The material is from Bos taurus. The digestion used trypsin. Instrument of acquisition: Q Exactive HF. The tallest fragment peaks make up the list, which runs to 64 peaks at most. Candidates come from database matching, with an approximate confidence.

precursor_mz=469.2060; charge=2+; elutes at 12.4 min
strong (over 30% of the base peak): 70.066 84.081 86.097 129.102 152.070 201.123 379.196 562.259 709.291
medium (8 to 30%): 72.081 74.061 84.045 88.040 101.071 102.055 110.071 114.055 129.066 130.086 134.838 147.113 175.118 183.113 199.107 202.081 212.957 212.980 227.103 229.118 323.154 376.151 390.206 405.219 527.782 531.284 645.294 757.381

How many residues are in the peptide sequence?
Its length is 8 residues.

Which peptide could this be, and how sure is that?
DLM(ox)GDQSR (confidence 98%)

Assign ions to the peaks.
y1 175.118
y3 390.206
y5 562.259
y6 709.291
b2 229.118
b3 376.151
y6-CH4SO 645.294
a1 88.040
a2 201.123
immonium Q-NH3 84.045
immonium L/I 86.097
immonium Q 101.071

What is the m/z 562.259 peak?
m/z 562.259 = y5; the last 5 residues (GDQSR), charge 1+.

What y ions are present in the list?
y1, y3, y5 and y6.

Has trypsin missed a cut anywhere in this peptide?
There are none.